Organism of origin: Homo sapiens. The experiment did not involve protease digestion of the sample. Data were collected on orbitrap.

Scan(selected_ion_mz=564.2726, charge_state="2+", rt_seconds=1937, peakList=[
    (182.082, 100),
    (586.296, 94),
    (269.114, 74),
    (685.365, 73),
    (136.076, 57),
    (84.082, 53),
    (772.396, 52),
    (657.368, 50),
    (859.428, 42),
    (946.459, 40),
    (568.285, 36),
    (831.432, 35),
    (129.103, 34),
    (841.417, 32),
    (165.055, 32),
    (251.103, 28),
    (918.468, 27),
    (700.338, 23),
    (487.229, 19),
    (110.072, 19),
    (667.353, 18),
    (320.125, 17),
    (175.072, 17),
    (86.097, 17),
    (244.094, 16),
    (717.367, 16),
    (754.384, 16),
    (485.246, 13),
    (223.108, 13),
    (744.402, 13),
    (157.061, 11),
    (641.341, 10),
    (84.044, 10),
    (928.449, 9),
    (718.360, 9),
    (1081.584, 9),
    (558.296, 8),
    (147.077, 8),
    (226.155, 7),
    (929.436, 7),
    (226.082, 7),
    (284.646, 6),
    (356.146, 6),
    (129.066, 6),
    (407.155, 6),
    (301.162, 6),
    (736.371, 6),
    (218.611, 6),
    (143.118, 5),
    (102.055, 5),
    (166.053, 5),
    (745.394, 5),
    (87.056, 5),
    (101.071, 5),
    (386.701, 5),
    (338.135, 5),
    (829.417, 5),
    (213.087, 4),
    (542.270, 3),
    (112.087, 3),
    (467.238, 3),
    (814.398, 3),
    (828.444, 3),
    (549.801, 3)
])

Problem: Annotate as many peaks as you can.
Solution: immonium R-17 112.087; immonium Y 136.076; internal SS-28 147.077; internal SS-18 157.061; internal SS 175.072; y1 182.082; y2-18 251.103; y2 269.114; b6-18(2+) 284.646; b3 301.162; y3-18 338.135; y3 356.146; b8(2+) 386.701; b5-18 467.238; b5 485.246; a6 558.296; b6-18 568.285; b6 586.296; a7 657.368; b7-18 667.353; b7 685.365; a8 744.402; b8-18 754.384; b8 772.396; a9 831.432; b9-18 841.417; b9 859.428; a10 918.468; b10-18 928.449; b10-17 929.436; b10 946.459

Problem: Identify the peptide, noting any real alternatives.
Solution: RGSPSTVSSSY
Estimated confidence: 99%

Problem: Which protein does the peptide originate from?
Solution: Neurofilament medium polypeptide (NEFM, P07197), residues 42 to 52.

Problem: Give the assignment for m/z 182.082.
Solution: The peak at m/z 182.082 is the ion y1, which here means the last residue (Y), charge 1+.